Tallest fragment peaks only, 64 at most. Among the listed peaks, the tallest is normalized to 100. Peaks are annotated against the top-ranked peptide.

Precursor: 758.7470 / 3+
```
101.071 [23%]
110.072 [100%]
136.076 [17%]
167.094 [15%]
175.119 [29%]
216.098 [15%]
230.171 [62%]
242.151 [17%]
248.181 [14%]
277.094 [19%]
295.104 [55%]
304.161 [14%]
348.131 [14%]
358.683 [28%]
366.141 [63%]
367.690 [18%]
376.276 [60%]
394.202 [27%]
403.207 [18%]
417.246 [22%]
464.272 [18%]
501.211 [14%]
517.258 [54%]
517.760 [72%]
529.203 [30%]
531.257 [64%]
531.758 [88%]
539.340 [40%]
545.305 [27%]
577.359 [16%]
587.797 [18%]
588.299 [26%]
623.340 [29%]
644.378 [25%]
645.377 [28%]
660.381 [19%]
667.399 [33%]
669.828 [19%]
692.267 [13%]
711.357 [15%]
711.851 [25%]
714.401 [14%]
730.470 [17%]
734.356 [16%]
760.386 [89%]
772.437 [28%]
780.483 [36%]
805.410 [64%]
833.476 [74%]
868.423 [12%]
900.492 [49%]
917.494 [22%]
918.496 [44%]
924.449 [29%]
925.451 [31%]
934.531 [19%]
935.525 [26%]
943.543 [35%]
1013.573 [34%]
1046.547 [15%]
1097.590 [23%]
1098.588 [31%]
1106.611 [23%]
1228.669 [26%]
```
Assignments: 175.119 is y1 | 304.161 is y2 | 417.246 is y3 | 545.305 is y4 | 644.378 is y5 | 772.437 is y6 | 900.492 is y7 | 1013.573 is y8 | 1228.669 is y10 | 805.410 is b5 | 918.496 is b6 | 1046.547 is b7 | 101.071 is immonium Q | 230.171 is whole tag
Candidate: [+229.1629]-QQM[+15.9949]TALQSQLQQVQLER - 90%
PTMs: a TMT 6/10/11-plex tag on the N-terminus and oxidation on M3
Calculated monoisotopic mass: 2273.2001 Da
Error: +8.4 ppm
Intensity explained: 22%
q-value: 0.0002
Precursor neutral mass: 2273.219 Da
Probably co-isolated: [+229.1629]-SLNYC[+57.0215]GHIYTPISC[+57.0215]K[+229.1629]/3 at m/z 757.73, with 376.276 is y1 | 623.340 is y3 | 833.476 is y5 | 924.449 is b6 | 934.531 is y6 | 1097.590 is y7

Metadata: Sample organism: Rattus norvegicus. Experimental condition: material: adenohypophysis; multiplexed conditions: negative control and GnRH (gonadorelin) treated. Proteins were proteolysed with trypsin. Instrument = Q Exactive HF; fragmentation = HCD.